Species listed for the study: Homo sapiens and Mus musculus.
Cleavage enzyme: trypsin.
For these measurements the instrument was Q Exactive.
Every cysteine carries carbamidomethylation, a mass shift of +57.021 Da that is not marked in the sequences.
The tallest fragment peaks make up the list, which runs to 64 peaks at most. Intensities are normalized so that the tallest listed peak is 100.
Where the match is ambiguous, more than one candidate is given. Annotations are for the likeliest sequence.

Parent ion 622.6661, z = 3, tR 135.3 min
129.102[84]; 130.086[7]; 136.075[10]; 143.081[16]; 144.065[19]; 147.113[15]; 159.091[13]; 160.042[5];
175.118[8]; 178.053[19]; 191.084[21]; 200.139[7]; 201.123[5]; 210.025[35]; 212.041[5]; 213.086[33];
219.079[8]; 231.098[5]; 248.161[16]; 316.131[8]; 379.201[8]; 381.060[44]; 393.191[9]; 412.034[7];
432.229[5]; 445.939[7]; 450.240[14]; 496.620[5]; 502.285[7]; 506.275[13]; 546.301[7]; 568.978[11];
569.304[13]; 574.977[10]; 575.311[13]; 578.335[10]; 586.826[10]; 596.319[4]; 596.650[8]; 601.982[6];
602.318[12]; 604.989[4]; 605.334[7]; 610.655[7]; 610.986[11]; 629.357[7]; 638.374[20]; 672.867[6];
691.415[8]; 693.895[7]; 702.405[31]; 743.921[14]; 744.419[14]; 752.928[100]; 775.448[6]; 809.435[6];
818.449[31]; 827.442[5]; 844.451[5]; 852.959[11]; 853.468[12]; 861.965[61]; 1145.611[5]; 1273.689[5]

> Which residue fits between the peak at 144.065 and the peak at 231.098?
A gap of 87.033 fits serine (S), residue mass 87.032.

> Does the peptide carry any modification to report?
Yes. Modification entry: acetylation on the N-terminus.

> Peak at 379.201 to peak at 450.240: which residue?
The gap comes to 71.039. The residue that fits is alanine (A), residue mass 71.037.

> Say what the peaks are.
147.11 = y1; 248.16 = y2; 379.20 = y3; 450.24 = y4; 578.34 = y5; 691.42 = y6; 638.37 = y11^2; 702.41 = y12^2; 752.93 = y13^2; 502.29 = y13^3; 818.45 = y14^2; 861.97 = y15^2; 574.98 = y15^3; 144.07 = b1; 231.10 = b2; 129.10 = y1-H2O; 130.09 = y1-NH3; 432.23 = y4-H2O; 693.90 = y12-NH3^2; 743.92 = y13-H2O^2; 744.42 = y13-NH3^2; 809.44 = y14-H2O^2; 852.96 = y15-H2O^2; 213.09 = b2-H2O; 191.08 = int. SM-CO; 200.14 = int. KA; 201.12 = int. SL; 219.08 = int. SM; 575.31 = y15^3 13C; 853.47 = y15-H2O^2 13C

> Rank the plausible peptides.
  (+42.01)-TSMTQSLREVIKAMTK 99%